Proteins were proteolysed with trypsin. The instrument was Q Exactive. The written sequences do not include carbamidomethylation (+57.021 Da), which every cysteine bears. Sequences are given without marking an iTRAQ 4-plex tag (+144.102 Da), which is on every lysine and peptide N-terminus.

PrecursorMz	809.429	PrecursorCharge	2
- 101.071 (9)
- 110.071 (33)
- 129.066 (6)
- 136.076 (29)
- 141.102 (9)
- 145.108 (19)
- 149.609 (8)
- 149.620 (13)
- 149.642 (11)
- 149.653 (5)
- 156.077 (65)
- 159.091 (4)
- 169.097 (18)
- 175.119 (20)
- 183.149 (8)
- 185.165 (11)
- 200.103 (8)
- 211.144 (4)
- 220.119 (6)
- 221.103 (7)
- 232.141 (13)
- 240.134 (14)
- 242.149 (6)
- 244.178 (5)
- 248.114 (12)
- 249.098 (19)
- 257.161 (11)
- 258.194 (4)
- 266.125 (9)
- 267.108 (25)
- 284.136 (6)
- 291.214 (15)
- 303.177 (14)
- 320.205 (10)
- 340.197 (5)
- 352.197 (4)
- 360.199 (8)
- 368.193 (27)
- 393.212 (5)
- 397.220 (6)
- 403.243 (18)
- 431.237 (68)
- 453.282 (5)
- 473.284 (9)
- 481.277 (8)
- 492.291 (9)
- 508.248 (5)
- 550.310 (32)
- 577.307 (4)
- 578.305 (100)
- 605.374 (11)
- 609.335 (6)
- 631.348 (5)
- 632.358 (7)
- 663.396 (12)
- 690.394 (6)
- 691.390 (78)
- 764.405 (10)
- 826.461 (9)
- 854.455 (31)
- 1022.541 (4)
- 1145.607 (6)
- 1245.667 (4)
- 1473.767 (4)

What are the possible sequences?
SAQFLYPAAQLQH, probability 0.99

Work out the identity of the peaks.
101.071	immonium Q
110.071	immonium H
136.076	immonium Y
141.102	internal PA-CO
145.108	intact tag
156.077	y1
169.097	internal PA
200.103	internal AQ
232.141	b1
240.134	internal PAA
242.149	internal QL
266.125	y2-H2O
267.108	y2-NH3
284.136	y2
303.177	b2
368.193	internal PAAQ
397.220	y3
403.243	a3
431.237	b3
481.277	internal PAAQL
508.248	y4-NH3
550.310	a4
578.305	b4
609.335	internal PAAQLQ
663.396	a5
691.390	b5
764.405	y7
826.461	a6
854.455	b6
1022.541	b8

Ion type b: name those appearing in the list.
b1, b2, b3, b4, b5, b6 and b8.

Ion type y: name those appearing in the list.
y1, y2, y3 and y7.